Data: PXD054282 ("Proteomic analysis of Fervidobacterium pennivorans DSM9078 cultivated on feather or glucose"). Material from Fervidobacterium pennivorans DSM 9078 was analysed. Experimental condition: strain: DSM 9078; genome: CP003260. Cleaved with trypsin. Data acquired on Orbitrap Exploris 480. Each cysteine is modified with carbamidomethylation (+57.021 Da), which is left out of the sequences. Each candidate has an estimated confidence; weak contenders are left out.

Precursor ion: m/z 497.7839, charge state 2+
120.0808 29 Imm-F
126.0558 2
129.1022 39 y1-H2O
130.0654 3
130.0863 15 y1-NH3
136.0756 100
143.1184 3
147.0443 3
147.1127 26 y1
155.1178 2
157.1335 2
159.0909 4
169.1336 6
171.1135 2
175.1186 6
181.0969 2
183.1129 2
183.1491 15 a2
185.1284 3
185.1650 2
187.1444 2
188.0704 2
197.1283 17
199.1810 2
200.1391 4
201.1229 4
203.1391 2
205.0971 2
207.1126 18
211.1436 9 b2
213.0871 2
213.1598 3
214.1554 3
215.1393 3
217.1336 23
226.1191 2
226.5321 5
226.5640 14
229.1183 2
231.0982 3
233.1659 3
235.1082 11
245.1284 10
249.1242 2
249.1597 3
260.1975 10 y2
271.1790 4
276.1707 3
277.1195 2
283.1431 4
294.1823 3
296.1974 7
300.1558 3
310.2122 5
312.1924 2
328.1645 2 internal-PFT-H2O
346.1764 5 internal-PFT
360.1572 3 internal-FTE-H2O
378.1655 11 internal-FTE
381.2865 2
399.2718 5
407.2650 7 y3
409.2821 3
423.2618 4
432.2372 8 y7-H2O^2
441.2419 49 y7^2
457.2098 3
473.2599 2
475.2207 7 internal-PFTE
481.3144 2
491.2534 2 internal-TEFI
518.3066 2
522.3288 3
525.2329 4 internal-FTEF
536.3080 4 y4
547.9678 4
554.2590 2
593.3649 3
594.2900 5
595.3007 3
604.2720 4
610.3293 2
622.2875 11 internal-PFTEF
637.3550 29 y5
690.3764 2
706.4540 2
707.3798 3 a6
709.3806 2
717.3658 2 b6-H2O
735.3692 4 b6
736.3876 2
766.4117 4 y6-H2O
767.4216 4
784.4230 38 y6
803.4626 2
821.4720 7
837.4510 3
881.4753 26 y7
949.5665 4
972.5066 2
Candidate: IPFTEFIK
Reliability: high
Mods: none
Molecular formula: C50H75N9O12
Theoretical neutral mass: 993.5535 Da
Share of listed intensity explained: 48%
From protein: Na+/H+ antiporter NhaD-like permease (Ferpe_0767, H9UBJ1)
Organism: Fervidobacterium pennivorans
Order taken from the database: none
Further peaks fit a co-eluting peptide: YAYFKDLAVYIK/3 at m/z 498.61, with b2 235.1082, y3 423.2618, y4 522.3288, y5 593.3649, y6 706.4540, y7 821.4720, y8 949.5665